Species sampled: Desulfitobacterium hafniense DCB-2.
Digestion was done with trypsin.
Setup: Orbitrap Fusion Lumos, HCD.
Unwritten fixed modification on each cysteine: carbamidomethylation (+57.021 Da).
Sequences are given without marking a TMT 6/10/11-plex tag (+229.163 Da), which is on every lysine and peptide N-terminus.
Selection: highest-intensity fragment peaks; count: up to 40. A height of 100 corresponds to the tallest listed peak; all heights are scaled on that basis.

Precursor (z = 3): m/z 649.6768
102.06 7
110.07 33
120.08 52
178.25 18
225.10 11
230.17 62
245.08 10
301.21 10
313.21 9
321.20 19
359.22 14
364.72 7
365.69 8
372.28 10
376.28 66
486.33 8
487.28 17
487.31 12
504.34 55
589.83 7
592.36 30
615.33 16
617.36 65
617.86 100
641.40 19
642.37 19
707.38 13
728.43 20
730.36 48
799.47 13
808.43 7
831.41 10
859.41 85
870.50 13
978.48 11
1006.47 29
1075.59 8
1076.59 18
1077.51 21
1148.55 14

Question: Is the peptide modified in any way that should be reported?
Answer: No, nothing to report.

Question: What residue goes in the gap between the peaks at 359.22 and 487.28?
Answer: The residue mass of glutamine (Q) is 128.06, which matches the gap of 128.06.

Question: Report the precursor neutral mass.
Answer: Taking the proton mass 1.00728 off the m/z and then multiplying by 3 gives 1946.009 Da.

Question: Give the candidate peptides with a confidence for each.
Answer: EQQDEFAAASHQK (confidence 99%)

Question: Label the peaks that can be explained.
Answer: y1 = 376.28 | y2 = 504.34 | y3 = 641.40 | y3^2+ = 321.20 | y4 = 728.43 | y4^2+ = 364.72 | y5 = 799.47 | y6 = 870.50 | b1 = 359.22 | b2 = 487.28 | b3 = 615.33 | b4 = 730.36 | b5 = 859.41 | b6 = 1006.47 | b7 = 1077.51 | b8 = 1148.55 | y2-18 = 486.33 | y2-17 = 487.31 | a5 = 831.41 | a6 = 978.48 | internal SH = 225.10 | internal DE = 245.08 | E immonium = 102.06 | H immonium = 110.07 | F immonium = 120.08 | cleaved tag = 230.17

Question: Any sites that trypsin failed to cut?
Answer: None were missed.

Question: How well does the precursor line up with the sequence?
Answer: Calculation gives m/z 649.6706, hence an error of +9.6 ppm.